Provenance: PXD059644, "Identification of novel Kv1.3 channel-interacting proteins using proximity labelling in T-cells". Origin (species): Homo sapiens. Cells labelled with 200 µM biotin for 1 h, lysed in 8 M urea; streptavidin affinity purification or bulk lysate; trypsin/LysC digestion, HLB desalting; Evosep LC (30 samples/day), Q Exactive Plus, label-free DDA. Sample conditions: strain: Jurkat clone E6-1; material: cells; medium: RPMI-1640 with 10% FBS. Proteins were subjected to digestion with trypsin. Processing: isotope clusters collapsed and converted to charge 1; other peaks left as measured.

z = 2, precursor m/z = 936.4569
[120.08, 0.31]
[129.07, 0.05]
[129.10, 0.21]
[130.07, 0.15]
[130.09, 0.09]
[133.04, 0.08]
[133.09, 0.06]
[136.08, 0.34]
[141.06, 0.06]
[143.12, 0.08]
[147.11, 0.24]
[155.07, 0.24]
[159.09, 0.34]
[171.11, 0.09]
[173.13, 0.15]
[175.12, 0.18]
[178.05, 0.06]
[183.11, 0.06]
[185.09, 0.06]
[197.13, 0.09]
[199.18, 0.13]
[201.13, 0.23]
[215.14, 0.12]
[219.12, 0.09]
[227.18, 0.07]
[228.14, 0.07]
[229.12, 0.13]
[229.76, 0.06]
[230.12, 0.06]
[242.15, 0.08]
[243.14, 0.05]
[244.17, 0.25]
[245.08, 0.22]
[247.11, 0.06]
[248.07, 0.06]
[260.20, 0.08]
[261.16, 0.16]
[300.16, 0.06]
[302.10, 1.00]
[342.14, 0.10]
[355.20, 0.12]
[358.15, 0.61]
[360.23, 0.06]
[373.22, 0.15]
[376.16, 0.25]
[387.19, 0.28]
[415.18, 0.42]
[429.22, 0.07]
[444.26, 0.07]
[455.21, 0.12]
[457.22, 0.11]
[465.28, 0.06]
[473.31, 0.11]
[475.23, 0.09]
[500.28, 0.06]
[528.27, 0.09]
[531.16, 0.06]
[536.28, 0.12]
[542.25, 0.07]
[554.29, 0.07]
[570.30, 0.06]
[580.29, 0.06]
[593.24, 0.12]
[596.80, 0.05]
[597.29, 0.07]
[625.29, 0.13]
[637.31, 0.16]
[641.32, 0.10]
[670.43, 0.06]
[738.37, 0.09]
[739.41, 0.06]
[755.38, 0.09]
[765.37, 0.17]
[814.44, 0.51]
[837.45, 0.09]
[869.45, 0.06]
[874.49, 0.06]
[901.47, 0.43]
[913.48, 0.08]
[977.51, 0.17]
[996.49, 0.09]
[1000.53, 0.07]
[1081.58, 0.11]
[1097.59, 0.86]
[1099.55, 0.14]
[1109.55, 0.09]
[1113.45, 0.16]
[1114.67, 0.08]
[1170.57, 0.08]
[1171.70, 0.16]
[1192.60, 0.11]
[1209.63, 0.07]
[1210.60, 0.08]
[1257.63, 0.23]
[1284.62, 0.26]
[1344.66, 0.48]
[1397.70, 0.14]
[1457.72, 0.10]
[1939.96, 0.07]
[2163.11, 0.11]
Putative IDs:
1. DEGLLSC(cam)PVSPEDIVNK (near certain)
Intensity explained: 40%; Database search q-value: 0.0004; Protein match: Gamma-parvin (PARVG, Q9HBI0); Observed mass: 1870.899 Da
What each peak is: 129.10 [y1-H2O]; 130.09 [y1-NH3]; 133.04 [immonium C(cam)]; 147.11 [y1]; 245.08 [b2]; 261.16 [y2]; 300.16 [int. EGL]; 302.10 [b3]; 360.23 [y3]; 387.19 [a4]; 415.18 [b4]; 455.21 [int. PEDI]; 473.31 [y4]; 500.28 [a5]; 528.27 [b5]; 554.29 [int. PEDIV]; 597.29 [b6-H2O]; 625.29 [int. PVSPED]; 814.44 [y7]; 901.47 [y8]; 1000.53 [y9]; 1097.59 [y10]; 1257.63 [y11]; 1344.66 [y12]